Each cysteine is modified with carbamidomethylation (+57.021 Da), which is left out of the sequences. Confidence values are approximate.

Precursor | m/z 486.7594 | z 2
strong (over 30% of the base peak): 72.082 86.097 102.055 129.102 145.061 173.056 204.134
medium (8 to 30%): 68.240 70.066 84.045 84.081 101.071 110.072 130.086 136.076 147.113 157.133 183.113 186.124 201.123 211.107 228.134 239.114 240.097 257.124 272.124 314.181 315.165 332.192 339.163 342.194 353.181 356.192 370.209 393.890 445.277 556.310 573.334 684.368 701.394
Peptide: (carb)-EVQQLQGK (confidence 99%)
Mods: carbamylation on the N-terminus
Calculated monoisotopic mass: 971.5036 Da
Mass error: +0.7 ppm
Backbone bonds with an ion: 7 of 7
Species: Homo sapiens
Neutral mass: 971.504 Da
Interpreted peaks: imm. V = 72.08 | imm. E-H2O = 84.05 | imm. K-NH3 = 84.08 | imm. L/I = 86.10 | imm. Q = 101.07 | imm. E = 102.06 | y_1-H2O = 129.10 | y_1-NH3 = 130.09 | a_1 = 145.06 | y_1 = 147.11 | b_1 = 173.06 | y_2-H2O = 186.12 | y_2 = 204.13 | internal VQ = 228.13 | internal QQ = 257.12 | b_2 = 272.12 | y_3-H2O = 314.18 | y_3-NH3 = 315.17 | y_3 = 332.19 | internal VQQ = 356.19 | internal QQL = 370.21 | y_4 = 445.28 | y_5-NH3 = 556.31 | y_5 = 573.33 | y_6-NH3 = 684.37 | y_6 = 701.39

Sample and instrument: The sample was prepared from Homo sapiens. Sample conditions: material: lung tissue; clinical group: lung squamous cell carcinoma tumor; method: label-free LC-MS/MS, Q Exactive, basic reversed-phase fractionation; fraction: bRPLC fraction 09. The peptides come from proteins digested with trypsin. Fragmentation | HCD.